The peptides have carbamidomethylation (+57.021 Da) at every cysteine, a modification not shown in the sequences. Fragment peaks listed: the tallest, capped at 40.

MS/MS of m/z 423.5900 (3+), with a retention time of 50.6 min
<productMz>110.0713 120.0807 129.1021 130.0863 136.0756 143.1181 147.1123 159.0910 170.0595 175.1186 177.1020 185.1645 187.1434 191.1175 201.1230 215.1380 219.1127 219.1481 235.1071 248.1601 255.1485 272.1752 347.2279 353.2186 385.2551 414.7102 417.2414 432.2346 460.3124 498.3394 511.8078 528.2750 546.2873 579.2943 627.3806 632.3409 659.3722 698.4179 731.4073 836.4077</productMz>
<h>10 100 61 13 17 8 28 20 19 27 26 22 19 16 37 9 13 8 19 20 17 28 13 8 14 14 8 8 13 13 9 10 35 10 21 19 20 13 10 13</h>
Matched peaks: 147.11 is y1 +K, 248.16 is y2 +T, 347.23 is y3 +V, 460.31 is y4 +L, 129.10 is y1-H2O, 130.09 is y1-NH3, 201.12 is a2
Proposed sequence: DLKPQNLLVTK
Confidence: 90%
Mods: none; Monoisotopic mass: 1267.7500 Da; Matched intensity: 24%; Residues whose order the peaks leave open: D1-L7

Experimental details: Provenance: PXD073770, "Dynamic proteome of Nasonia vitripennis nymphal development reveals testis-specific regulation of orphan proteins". The material is from Nasonia vitripennis. Proteins were cut into peptides with trypsin. The mass spectrometer used for acquisition was Q Exactive HF.